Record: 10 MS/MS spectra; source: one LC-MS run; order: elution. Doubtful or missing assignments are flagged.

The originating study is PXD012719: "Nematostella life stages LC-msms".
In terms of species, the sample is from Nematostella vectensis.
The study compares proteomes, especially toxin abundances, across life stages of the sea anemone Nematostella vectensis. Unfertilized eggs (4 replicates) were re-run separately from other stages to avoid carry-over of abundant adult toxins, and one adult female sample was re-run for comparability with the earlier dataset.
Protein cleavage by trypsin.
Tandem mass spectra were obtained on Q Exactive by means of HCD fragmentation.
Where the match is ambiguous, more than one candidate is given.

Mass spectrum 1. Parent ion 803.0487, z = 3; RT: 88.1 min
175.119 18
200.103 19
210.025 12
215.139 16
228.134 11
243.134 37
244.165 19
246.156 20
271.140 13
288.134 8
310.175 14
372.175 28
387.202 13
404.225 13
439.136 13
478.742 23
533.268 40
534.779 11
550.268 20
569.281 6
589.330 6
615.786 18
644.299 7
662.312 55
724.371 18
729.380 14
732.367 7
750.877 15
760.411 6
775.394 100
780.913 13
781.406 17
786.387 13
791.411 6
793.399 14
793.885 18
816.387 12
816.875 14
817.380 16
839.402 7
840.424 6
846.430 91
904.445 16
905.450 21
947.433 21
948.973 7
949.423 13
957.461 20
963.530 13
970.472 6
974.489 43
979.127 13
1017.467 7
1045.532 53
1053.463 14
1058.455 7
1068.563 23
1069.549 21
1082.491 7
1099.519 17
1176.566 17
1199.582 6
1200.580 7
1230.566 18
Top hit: IEELKNENEMMAQALEEQTR at M+1
Estimated probability: 99%
Ions assigned: 175.119 y1; 404.225 y3; 533.268 y4; 662.312 y5; 775.394 y6; 846.430 y7; 974.489 y8; 1045.532 y9; 1176.566 y10; 1082.491 y18^2; 243.134 b2; 372.175 b3; 970.472 b8; 1099.519 b9; 550.268 b9^2; 1230.566 b10; 615.786 b10^2; 387.202 y3-17; 644.299 y5-18; 957.461 y8-17; 478.742 y8-18^2; 215.139 a2; 200.103 int. AQ; 271.140 int. AQA

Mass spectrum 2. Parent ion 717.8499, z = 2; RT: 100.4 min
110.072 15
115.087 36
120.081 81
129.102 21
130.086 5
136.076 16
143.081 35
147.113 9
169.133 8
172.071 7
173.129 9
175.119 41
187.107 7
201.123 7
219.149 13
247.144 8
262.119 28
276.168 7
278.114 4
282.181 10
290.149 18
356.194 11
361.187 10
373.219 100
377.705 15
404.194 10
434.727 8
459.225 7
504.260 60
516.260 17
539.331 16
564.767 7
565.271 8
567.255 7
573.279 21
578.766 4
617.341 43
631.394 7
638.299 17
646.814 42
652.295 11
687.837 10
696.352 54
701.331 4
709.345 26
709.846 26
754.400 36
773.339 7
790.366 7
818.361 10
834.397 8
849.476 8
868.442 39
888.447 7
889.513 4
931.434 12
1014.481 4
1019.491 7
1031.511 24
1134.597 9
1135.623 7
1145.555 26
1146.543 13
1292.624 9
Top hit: (+43.01)-VFNYNHLMPTR
Estimated probability: 90%
Ions assigned: 175.119 y1; 276.168 y2; 373.219 y3; 504.260 y4; 617.341 y5; 754.400 y6; 377.705 y6^2; 868.442 y7; 434.727 y7^2; 1031.511 y8; 516.260 y8^2; 1145.555 y9; 573.279 y9^2; 1292.624 y10; 646.814 y10^2; 143.081 b1; 290.149 b2; 404.194 b3; 567.255 b4; 818.361 b6; 931.434 b7; 356.194 y3-17; 1014.481 y8-17; 564.767 y9-17^2; 638.299 y10-17^2; 115.087 a1; 790.366 a6; 709.345 p-17^2; 262.119 int. FN; 278.114 int. NY; 110.072 imm H; 120.081 imm F; 136.076 imm Y; 565.271 y9-17^2 isotope; 709.846 p-17^2 isotope

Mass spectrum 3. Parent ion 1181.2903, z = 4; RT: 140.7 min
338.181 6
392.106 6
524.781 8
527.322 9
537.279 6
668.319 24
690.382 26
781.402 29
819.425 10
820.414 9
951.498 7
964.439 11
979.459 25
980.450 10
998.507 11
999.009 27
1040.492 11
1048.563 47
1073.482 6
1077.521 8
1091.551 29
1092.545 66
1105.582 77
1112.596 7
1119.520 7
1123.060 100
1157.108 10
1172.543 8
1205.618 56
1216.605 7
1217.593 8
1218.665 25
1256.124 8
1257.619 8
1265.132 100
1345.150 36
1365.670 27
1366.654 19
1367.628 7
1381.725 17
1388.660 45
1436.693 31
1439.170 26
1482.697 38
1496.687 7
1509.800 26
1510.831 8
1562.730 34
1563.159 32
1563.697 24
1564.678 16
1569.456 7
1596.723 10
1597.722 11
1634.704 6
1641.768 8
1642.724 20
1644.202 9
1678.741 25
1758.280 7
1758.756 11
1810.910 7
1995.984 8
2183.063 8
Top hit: KLDGLYEC(+57.02)ILC(+57.02)AC(+57.02)C(+57.02)STSC(+57.02)PSYWWNADKYLGPAVLMQAYR at M+2
Estimated probability: 99%
Ions assigned: 338.181 y2; 537.279 y4; 668.319 y5; 781.402 y6; 951.498 y8; 1048.563 y9; 524.781 y9^2; 1105.582 y10; 1218.665 y11; 1381.725 y12; 1509.800 y13; 1995.984 y17; 998.507 y17^2; 1091.551 y18^2; 1216.605 y20^2; 1265.132 y21^2; 1345.150 y22^2; 1388.660 y23^2; 1439.170 y24^2; 1482.697 y25^2; 1562.730 y26^2; 1642.724 y27^2; 1758.280 y29^2; 527.322 b5; 690.382 b6; 819.425 b7; 979.459 b8; 1092.545 b9; 1205.618 b10; 1365.670 b11; 1436.693 b12; 1596.723 b13; 1256.124 y21-18^2; 392.106 int. C(+57.02)AC(+57.02); 999.009 y17^2 isotope; 1597.722 b13 isotope

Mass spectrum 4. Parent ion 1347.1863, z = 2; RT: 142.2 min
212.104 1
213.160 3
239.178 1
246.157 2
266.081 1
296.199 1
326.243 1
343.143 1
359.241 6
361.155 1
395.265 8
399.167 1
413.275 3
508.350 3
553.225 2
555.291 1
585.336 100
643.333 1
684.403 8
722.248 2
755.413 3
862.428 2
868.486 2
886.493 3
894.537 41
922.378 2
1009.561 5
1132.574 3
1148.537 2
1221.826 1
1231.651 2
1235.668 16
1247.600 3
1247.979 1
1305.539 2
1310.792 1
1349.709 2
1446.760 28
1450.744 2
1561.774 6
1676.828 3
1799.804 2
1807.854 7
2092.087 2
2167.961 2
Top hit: unidentified

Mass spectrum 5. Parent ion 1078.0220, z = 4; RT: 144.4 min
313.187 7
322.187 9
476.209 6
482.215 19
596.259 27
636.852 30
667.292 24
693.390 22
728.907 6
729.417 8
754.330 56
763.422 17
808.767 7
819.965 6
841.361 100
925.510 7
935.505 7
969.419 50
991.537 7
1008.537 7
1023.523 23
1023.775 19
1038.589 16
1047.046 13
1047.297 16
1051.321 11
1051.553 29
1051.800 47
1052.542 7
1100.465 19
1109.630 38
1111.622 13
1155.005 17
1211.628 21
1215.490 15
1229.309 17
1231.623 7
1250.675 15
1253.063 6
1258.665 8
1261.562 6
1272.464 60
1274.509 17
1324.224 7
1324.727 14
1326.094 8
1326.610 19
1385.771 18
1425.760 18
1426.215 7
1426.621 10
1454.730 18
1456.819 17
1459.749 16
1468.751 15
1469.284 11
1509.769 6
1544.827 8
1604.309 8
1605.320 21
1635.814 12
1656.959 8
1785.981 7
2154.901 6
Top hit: LAQLIDRDIAYLASLETIDSGKLFSDSVGDMQSSANC(+57.02)FR at M+2
Estimated probability: 90%
Ions assigned: 322.187 y2; 482.215 y3; 596.259 y4; 667.292 y5; 754.330 y6; 841.361 y7; 969.419 y8; 1100.465 y9; 1215.490 y10; 1261.562 y23^2; 1326.094 y24^2; 313.187 b3; 925.510 b8; 1038.589 b9; 1109.630 b10; 636.852 b11^2; 1385.771 b12; 693.390 b12^2; 1456.819 b13; 728.907 b13^2; 1656.959 b15; 1785.981 b16; 1250.675 b23^2; 1324.224 b24^2; 1468.751 b27^2; 1604.309 b30^2; 476.209 y8-18^2; 1253.063 y23-17^2; 763.422 b14-18^2; 819.965 b15-18^2; 935.505 b17-17^2; 991.537 b18-18^2; 1459.749 b27-18^2; 1509.769 b28-17^2; 1324.727 b24^2 isotope

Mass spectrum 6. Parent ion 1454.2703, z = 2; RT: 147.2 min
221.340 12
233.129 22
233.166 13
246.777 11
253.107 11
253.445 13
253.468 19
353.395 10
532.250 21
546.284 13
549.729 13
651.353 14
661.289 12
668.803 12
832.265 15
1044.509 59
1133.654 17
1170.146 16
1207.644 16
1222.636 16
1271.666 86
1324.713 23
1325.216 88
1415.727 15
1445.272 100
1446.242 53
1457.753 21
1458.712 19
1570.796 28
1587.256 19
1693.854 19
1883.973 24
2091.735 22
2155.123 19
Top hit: GAEPTLVQNLALQ(+0.98)LADKVGNLVENNER at M+1
Estimated probability: 65%
Not ruled out: GAEPTLVQNLALQLADKVGNLVENNER at M+2 (10%); GAEPTLVQN(+0.98)LALQLADKVGNLVENNER at M+1 (10%)
Ions assigned for the first candidate: 532.250 y4; 661.289 y5; 1044.509 y9; 1271.666 y11; 1457.753 y13; 1570.796 y14; 1883.973 y17; 1325.216 y24^2; 1207.644 b12; 1445.272 p-17^2

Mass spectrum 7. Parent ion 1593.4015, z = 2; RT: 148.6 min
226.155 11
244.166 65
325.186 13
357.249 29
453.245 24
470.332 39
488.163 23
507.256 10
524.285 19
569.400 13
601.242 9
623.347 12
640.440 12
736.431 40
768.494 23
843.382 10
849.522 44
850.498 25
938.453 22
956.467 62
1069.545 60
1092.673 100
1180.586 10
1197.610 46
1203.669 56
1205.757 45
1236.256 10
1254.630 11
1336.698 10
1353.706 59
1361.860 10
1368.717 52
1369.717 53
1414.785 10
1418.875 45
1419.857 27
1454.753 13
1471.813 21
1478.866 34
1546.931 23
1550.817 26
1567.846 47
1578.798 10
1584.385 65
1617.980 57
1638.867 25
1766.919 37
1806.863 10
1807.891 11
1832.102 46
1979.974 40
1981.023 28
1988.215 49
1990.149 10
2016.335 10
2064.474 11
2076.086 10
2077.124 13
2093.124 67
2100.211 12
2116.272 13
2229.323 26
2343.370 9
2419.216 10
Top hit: NDEELNKLLQGVTIAQGGVLPNIQAVLLPK at M+1
Estimated probability: 99%
Ions assigned: 244.166 y2; 357.249 y3; 470.332 y4; 569.400 y5; 640.440 y6; 768.494 y7; 1092.673 y10; 1205.757 y11; 1361.860 y13; 1418.875 y14; 1546.931 y15; 1617.980 y16; 1832.102 y18; 1988.215 y20; 2116.272 y21; 2229.323 y22; 488.163 b4; 601.242 b5; 843.382 b7; 956.467 b8; 1069.545 b9; 1197.610 b10; 1254.630 b11; 1353.706 b12; 1454.753 b13; 1567.846 b14; 1638.867 b15; 1766.919 b16; 2093.124 b20; 1414.785 b27^2; 226.155 y2-18; 938.453 b8-18; 1180.586 b10-17; 1336.698 b12-17; 1550.817 b14-17; 2076.086 b20-17; 1584.385 p-17^2; 325.186 int. LPN; 453.245 int. PNIQ; 524.285 int. PNIQA; 623.347 int. PNIQAV

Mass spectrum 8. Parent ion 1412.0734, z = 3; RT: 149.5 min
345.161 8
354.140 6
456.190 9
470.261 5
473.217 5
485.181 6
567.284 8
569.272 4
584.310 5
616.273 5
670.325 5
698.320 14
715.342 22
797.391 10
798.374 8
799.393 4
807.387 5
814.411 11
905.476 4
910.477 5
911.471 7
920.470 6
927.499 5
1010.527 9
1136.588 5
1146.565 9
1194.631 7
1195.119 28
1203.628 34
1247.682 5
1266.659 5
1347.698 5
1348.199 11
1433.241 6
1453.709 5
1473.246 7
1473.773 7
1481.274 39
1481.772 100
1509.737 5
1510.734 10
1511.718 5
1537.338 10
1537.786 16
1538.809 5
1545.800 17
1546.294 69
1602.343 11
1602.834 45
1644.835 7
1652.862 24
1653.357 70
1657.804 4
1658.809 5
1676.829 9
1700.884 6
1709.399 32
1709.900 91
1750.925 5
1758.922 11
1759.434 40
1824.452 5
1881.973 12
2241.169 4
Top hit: VLEQNMVLTIEPGIYFIRPVLEPAFTNPEISHFFNR at M+3
Estimated probability: 65%
Not ruled out: VLEQNMVLTIEPGIYFIRPVLEPAFTN(+0.98)PEISHFFNR at M+2 (20%)
Ions assigned for the first candidate: 807.387 y6; 920.470 y7; 1146.565 y9; 1676.829 y14; 1347.698 y22^2; 1481.274 y25^2; 1545.800 y26^2; 1602.343 y27^2; 1652.862 y28^2; 1709.399 y29^2; 1758.922 y30^2; 1824.452 y31^2; 470.261 b4; 584.310 b5; 715.342 b6; 814.411 b7; 927.499 b8; 1700.884 b15; 1658.809 y14-18; 567.284 b5-17; 698.320 b6-17; 797.391 b7-17; 910.477 b8-17; 1010.527 b9-18; 345.161 int. NMV; 473.217 int. QNMV; 1348.199 y22^2 isotope; 1481.772 y25^2 isotope; 1546.294 y26^2 isotope; 1602.834 y27^2 isotope; 1653.357 y28^2 isotope; 1709.900 y29^2 isotope; 1759.434 y30^2 isotope

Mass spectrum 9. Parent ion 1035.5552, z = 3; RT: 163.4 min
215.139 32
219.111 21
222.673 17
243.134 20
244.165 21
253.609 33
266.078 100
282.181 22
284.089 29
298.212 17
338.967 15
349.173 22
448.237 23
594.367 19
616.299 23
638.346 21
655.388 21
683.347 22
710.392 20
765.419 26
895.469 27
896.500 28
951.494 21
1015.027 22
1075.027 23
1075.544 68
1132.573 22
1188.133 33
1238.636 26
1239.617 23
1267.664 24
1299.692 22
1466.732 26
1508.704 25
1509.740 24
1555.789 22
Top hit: LELSEGVLLGMGNPLLDISATVDKDFLDK at M+2
Estimated probability: 85%
Ions assigned: 765.419 y6; 1238.636 y11; 1466.732 y13; 895.469 y16^2; 1075.027 y20^2; 1188.133 y22^2; 243.134 b2; 215.139 a2

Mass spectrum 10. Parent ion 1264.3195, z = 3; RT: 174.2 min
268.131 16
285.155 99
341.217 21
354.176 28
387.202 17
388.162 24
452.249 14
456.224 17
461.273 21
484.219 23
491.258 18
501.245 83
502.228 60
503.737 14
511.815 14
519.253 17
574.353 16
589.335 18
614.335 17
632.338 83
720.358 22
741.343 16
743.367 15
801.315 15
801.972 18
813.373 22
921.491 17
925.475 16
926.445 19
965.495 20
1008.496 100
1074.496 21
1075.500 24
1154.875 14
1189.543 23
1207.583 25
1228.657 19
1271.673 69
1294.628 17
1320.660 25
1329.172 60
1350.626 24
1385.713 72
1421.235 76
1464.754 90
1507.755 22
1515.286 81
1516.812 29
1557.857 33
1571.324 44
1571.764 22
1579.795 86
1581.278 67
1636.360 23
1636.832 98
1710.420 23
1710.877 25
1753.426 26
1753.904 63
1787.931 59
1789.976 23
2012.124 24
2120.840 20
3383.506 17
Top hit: NGLSFIETSALDSTNVEVAFHNILTEIYHIVSQK at M+1
Estimated probability: 90%
Ions assigned: 461.273 y4; 574.353 y5; 1557.857 y13; 921.491 y15^2; 2012.124 y17; 1271.673 y22^2; 1329.172 y23^2; 1385.713 y24^2; 1421.235 y25^2; 1464.754 y26^2; 1515.286 y27^2; 1579.795 y28^2; 1636.360 y29^2; 1753.426 y31^2; 285.155 b3; 519.253 b5; 632.338 b6; 1320.660 y23-17^2; 268.131 b3-17; 354.176 b4-18; 501.245 b5-18; 502.228 b5-17; 614.335 b6-18; 743.367 b7-18; 491.258 a5; 341.217 int. NIL